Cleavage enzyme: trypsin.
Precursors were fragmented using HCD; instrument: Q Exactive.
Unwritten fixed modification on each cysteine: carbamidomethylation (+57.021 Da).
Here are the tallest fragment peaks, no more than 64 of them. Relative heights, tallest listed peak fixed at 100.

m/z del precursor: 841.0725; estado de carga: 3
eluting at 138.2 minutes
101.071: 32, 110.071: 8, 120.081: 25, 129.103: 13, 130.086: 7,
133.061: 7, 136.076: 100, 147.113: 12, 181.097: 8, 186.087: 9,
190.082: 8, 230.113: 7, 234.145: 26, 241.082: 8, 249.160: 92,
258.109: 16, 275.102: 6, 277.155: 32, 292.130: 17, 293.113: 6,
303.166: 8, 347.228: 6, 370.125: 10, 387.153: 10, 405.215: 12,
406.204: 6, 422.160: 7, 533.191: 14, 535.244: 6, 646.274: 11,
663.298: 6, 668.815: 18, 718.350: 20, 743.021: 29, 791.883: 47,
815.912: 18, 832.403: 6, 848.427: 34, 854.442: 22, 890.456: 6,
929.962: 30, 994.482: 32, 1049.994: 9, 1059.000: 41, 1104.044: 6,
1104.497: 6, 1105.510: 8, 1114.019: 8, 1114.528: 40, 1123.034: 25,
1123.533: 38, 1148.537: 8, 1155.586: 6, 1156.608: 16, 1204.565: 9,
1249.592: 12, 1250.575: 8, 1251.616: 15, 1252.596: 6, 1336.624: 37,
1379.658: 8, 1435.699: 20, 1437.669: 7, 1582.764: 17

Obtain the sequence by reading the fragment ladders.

From precursor m/z 841.0725 and charge 3+, the neutral mass comes to 2520.196 Da.

y ladder as read from the C-terminus, with water plus a proton (19.018) as the base:
y1 147.113: +128.095 = K
y2 234.145: +87.032 = S
y3 347.228: +113.083 = L/I
y ion 890.456: +543.228 = a stretch of undetermined residues
y ion 1148.537: +258.081 = possibly E + E
y ion 1249.592: +101.055 = T
y ion 1336.624: +87.032 = S
y ion 1435.699: +99.075 = V
y ion 1582.764: +147.065 = F
Going from the last y ion to the whole peptide (MH+): 938.44 = a stretch of undetermined residues

Beginning at a proton (1.007), read the b ions from the N-terminus:
b2 277.155: +276.148 = a gap (could be L/I + Y, in either order)
b3 405.215: +128.060 = Q
b5 663.298: +258.083 = possibly E + E

Given the precursor mass, the b ion at 663.298 and the y ion at 1582.764 break bonds that are 276.15 apart: a gap (could be L/I + Y, in either order)

Together the steps give (276.148 Da)Q(258.083 Da)(276.15 Da)FVST(258.081 Da)(543.228 Da)LSK, with each open stretch written as its mass. Leu and Ile weigh the same, so both are written L.

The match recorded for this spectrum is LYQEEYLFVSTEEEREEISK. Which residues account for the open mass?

LY accounts for the 276.148 gap (calc. 276.147).
EE accounts for the 258.083 gap (calc. 258.085).
YL accounts for the 276.15 gap (calc. 276.147).
EE accounts for the 258.081 gap (calc. 258.085).
EREE accounts for the 543.228 gap (calc. 543.229).
Whole peptide: calculated 2520.191 Da, measured 2520.196.

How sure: 0.99
Fragment annotation: Q immonium 101.071 | F immonium 120.081 | y1-H2O 129.103 | y1-NH3 130.086 | Y immonium 136.076 | y1 147.113 | internal-QE-CO 230.113 | y2 234.145 | a2 249.160 | internal-QE 258.109 | internal-EY-H2O 275.102 | b2 277.155 | internal-YQ 292.130 | internal-EY 293.113 | y3 347.228 | internal-QEE 387.153 | b3 405.215 | internal-EEY 422.160 | internal-EEYL 535.244 | b5-NH3 646.274 | b5 663.298 | y11^2 668.815 | y12^2 718.350 | y13^2 791.883 | y14^2 848.427 | y7 890.456 | y15^2 929.962 | y16^2 994.482 | y17-H2O^2 1049.994 | y17^2 1059.000 | y18-H2O^2 1114.019 | y18-NH3^2 1114.528 | y18^2 1123.034 | y18^2 isotope 1123.533 | y9 1148.537 | y19^2 1204.565 | y10 1249.592 | y11 1336.624 | y12 1435.699 | y13 1582.764